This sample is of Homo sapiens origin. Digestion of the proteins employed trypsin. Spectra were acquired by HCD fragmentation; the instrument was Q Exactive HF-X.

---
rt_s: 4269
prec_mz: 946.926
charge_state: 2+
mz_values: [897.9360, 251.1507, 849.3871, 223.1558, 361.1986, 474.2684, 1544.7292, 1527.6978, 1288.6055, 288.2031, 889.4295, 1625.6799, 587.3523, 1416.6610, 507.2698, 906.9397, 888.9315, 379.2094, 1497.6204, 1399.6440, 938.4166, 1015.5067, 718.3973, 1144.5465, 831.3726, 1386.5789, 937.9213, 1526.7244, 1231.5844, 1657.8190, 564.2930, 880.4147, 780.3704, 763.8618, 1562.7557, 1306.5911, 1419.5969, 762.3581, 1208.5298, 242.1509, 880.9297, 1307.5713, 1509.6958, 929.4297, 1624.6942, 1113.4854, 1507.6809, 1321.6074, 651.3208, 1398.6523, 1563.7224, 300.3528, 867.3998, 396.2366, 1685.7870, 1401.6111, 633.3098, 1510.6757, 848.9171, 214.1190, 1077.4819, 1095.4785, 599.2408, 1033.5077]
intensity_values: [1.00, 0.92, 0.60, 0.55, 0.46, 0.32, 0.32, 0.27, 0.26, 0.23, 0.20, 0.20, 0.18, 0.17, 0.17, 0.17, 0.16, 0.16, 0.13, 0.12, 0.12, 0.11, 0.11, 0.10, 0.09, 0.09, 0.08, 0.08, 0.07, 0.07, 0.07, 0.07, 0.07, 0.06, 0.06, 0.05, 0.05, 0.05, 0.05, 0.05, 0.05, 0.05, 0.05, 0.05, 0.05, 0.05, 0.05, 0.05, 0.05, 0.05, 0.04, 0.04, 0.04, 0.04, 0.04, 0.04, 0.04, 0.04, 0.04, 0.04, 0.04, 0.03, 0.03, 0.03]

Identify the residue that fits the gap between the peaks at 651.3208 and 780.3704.
With a residue mass of 129.0426, glutamate (E) matches the gap of 129.0496.

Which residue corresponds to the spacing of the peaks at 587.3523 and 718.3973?
Delta = 131.0450; match: methionine (M) (residue mass 131.0405).

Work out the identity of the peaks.
a2 (223.1558), internal LQ (242.1509), b2 (251.1507), y2 (288.2031), b3-H2O (361.1986), b3 (379.2094), y4 (474.2684), b4 (507.2698), b5 (564.2930), y5 (587.3523), b6-H2O (633.3098), b6 (651.3208), y6 (718.3973), b7-H2O (762.3581), b7 (780.3704), b8-H3PO4 (849.3871), prec-H3PO4^2 (897.9360), prec-H2O^2 (937.9213), prec-NH3^2 (938.4166), y9-H3PO4 (1015.5067), b10-H3PO4 (1077.4819), y9-H2O (1095.4785), y9 (1113.4854), y10-H3PO4 (1144.5465), b11-H3PO4 (1208.5298), y11-H3PO4 (1231.5844), y12-H3PO4 (1288.6055), b12-H3PO4 (1321.6074), y12 (1386.5789), y13-H3PO4 (1416.6610), b12 (1419.5969), y13-NH3 (1497.6204), b14-H3PO4 (1507.6809), y14-H3PO4 (1544.7292), y14-H2O (1624.6942), y14-NH3 (1625.6799), y15-H3PO4 (1657.8190)

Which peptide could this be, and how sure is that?
- HLQQGSES[Phospho]PMMIGELR (high, 99%)

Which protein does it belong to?
Ubiquitin carboxyl-terminal hydrolase 24 (USP24, Q9UPU5), residues 2597 to 2612.